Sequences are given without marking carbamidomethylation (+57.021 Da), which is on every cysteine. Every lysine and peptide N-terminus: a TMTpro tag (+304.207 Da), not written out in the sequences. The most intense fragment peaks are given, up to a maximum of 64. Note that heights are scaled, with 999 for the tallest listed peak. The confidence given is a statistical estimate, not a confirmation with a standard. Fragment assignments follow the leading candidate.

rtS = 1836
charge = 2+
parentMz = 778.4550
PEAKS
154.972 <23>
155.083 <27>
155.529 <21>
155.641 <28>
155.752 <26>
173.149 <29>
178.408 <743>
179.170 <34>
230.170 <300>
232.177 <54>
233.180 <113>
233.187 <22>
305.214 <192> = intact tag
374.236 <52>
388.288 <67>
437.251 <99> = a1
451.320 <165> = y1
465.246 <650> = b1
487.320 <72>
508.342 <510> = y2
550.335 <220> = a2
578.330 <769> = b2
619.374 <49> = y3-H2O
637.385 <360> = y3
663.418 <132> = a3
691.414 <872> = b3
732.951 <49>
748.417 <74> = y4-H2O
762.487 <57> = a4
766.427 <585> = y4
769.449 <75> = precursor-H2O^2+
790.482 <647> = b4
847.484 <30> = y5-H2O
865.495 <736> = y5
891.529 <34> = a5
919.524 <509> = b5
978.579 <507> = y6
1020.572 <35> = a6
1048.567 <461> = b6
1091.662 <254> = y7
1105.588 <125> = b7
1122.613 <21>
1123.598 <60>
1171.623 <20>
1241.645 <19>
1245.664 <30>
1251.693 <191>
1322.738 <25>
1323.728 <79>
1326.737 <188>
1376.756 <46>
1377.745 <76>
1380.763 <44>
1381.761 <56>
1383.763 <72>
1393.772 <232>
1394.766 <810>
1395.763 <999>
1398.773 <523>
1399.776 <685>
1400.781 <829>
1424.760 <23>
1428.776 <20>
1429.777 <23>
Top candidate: CIIVEEGK
Confidence: 0.99
Error: +1.1 ppm
Matched intensity: 55%
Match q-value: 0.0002
Precursor neutral mass: 1554.895 Da

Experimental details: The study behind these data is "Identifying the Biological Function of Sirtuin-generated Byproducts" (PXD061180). The sample is from Homo sapiens. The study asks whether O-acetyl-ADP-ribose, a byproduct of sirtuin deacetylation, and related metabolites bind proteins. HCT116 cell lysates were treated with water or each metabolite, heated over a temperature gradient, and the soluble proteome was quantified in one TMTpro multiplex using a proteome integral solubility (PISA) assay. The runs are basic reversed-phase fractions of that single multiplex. Recorded for this sample: strain: HCT116; material: cell lysate; extract: soluble fraction after 48-58 °C heat gradient; multiplexed treatments: water control, O-acetyl-ADP-ribose, ADP-ribose, nicotinamide, NAD, AMP (1 mM each). Proteins were proteolysed with trypsin. Mass spectrometer: Orbitrap Fusion Lumos. Fragmentation method: HCD.